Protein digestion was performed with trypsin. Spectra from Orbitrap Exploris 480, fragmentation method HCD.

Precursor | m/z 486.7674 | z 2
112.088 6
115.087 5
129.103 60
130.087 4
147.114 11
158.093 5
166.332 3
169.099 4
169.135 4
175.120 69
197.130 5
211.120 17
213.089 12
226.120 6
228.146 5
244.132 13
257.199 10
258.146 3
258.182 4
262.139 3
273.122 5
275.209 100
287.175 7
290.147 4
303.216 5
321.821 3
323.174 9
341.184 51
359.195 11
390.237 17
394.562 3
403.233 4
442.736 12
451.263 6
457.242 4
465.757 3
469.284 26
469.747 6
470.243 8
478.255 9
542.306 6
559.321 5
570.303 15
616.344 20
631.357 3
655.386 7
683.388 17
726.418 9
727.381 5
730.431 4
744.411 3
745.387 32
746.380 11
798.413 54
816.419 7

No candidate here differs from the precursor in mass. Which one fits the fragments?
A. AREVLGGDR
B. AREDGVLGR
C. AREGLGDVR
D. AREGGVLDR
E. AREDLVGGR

Candidate D: AREGGVLDR. For the b and y ions, the match counts are 7 for A, 5 for B, 6 for C, 10 for D and 5 for E.

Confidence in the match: 0.99
Assigned peaks: 175.120 y1, 290.147 y2, 403.233 y3, 559.321 y5, 616.344 y6, 745.387 y7, 228.146 b2, 570.303 b6, 683.388 b7, 798.413 b8, 158.093 y1-NH3, 273.122 y2-NH3, 727.381 y7-H2O, 442.736 y8-NH3²⁺, 211.120 b2-NH3, 542.306 a6, 478.255 parent-NH3²⁺, 112.088 immonium R-NH3